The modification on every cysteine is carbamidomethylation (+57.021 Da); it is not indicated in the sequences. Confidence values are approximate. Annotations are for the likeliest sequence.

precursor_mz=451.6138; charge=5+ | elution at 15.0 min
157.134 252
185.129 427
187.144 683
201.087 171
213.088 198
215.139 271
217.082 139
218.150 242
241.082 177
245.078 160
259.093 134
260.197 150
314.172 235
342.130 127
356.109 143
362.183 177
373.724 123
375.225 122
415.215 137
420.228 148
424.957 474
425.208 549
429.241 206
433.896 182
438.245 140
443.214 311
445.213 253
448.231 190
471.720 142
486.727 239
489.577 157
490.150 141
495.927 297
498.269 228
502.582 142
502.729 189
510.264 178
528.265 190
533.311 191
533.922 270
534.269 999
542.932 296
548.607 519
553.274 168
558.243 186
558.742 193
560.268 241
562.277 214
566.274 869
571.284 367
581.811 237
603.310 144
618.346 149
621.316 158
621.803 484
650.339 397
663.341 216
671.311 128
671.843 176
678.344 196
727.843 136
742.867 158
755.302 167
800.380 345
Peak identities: 157.134 (a2); 185.129 (b2); 314.172 (b3); 342.130 (EDP internal); 373.724 (y6 2+); 375.225 (y3); 425.208 (b4-H2O); 429.241 (y7-H2O 2+); 438.245 (y7 2+); 443.214 (b4); 533.922 (y13 3+); 553.274 (y9 2+); 558.243 (b5); 566.274 (y14 3+); 618.346 (y5); 621.803 (y10 2+); 678.344 (y11 2+); 742.867 (y12 2+); 800.380 (y13 2+)
Peptide call: LAEEDPDEIHDDEKKDVEK [secure]
Modifications: none
Elemental formula: C94H148N24O40
Theoretical neutral mass: 2253.0285 Da
Matched intensity: 33%
Precursor neutral mass: 2253.033 Da
Stretches of unproven order: L1-A2, K15-D16, V17-K19

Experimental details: Derived from Arabidopsis thaliana. Conditions of this sample: material: whole seedlings; time: 11 days old. The peptides come from proteins digested with trypsin. Instrument used: Orbitrap Fusion Lumos. Fragmentation used: HCD.